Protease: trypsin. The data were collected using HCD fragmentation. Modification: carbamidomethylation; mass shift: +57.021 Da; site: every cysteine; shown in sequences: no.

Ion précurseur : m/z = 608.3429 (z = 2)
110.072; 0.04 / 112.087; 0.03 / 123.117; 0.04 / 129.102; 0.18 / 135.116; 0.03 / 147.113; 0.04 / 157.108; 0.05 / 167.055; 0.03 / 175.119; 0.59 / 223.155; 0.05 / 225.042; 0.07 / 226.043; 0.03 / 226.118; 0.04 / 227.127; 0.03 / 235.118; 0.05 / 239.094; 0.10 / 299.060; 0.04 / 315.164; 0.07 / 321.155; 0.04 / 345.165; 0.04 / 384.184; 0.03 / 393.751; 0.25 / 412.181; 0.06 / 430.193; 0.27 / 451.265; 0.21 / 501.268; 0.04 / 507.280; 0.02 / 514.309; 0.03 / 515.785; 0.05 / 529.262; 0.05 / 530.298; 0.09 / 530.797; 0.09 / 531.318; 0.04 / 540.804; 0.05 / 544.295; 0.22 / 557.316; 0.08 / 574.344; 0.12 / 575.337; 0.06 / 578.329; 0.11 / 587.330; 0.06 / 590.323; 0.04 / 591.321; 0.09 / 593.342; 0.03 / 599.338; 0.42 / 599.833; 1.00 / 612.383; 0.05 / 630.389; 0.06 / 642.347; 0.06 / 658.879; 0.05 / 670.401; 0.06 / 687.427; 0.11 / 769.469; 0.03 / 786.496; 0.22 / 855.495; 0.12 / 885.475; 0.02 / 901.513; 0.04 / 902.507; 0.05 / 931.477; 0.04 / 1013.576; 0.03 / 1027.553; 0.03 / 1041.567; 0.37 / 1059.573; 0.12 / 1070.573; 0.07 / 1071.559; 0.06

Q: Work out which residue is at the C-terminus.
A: Arginine, written R.

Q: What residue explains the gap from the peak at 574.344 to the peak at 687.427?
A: gap=113.083; residue=leucine or isoleucine (L/I); residue mass=113.084

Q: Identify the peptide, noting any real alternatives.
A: KGEDVLGSVRR
Estimated confidence: 99%

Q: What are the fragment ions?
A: 175.119 = y1, 574.344 = y5, 687.427 = y6, 786.496 = y7, 393.751 = y7(2+), 901.513 = y8, 451.265 = y8(2+), 515.785 = y9(2+), 544.295 = y10(2+), 315.164 = b3, 430.193 = b4, 529.262 = b5, 642.347 = b6, 885.475 = b9, 1041.567 = b10, 157.108 = y1-H2O, 557.316 = y5-NH3, 670.401 = y6-NH3, 769.469 = y7-NH3, 412.181 = b4-H2O, 501.268 = a5, 1013.576 = a10, 599.338 = prec-H2O(2+), 599.833 = prec-NH3(2+), 112.087 = imm. R-NH3

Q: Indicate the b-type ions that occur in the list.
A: b3, b4, b5, b6, b9 and b10.

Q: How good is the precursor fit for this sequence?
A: Calculated m/z 608.3438 implies an error of -1.6 ppm.